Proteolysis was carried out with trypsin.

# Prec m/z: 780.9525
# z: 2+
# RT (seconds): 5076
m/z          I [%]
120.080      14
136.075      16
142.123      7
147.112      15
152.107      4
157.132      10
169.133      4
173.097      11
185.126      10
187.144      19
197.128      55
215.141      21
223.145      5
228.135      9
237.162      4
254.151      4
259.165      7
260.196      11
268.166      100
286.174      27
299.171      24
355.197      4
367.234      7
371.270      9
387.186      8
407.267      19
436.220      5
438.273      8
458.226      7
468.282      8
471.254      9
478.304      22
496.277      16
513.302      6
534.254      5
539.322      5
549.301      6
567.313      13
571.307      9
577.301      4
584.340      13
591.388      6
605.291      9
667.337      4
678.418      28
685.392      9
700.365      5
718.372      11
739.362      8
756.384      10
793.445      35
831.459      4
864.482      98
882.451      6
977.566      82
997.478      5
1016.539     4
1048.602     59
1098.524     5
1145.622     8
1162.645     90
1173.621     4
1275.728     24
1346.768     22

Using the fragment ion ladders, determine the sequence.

The precursor has m/z 780.9525 and charge 2+, which gives a neutral mass of 1559.890 Da.

y series, C-terminal residue first, counted from water plus a proton (19.018):
y1 147.112: +128.094 = K
y2 260.196: +113.084 = L/I
y3 407.267: +147.071 = F
y4 478.304: +71.037 = A
y5 591.388: +113.084 = L/I
y6 678.418: +87.030 = S
y7 793.445: +115.027 = D
y8 864.482: +71.037 = A
y9 977.566: +113.084 = L/I
y10 1048.602: +71.036 = A
y11 1162.645: +114.043 = N
y12 1275.728: +113.083 = L/I
y13 1346.768: +71.040 = A
From the last y ion up to MH+: 214.13 = a gap, perhaps L/I + T

b ladder, read from the N-terminal end, beginning with a proton (1.007):
b2 215.141: +214.134 = a gap, perhaps L/I + T
b3 286.174: +71.033 = A
b5 513.302: +227.128 = a gap, perhaps A + R, or L/I + N, or Q + V
b6 584.340: +71.038 = A

These singly charged ions give only part of the sequence: [gap 214.134]ALNALADSLAFLK. I and L are not distinguished.

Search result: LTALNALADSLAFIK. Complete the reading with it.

The gap of 214.134 is LT, calculated 214.132.
The peptide's calculated mass is 1559.892 Da.

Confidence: confident, 99%
Identified fragments:
  120.08 imm(F)
  147.11 y1
  187.14 a2
  197.13 b2-H2O
  215.14 b2
  228.14 int LN
  260.20 y2
  268.17 b3-H2O
  286.17 b3
  299.17 int ALN
  387.19 int LADS
  407.27 y3
  478.30 y4
  496.28 b5-NH3
  513.30 b5
  567.31 b6-NH3
  584.34 b6
  591.39 y5
  678.42 y6
  793.45 y7
  864.48 y8
  977.57 y9
  1048.60 y10
  1145.62 y11-NH3
  1162.65 y11
  1275.73 y12
  1346.77 y13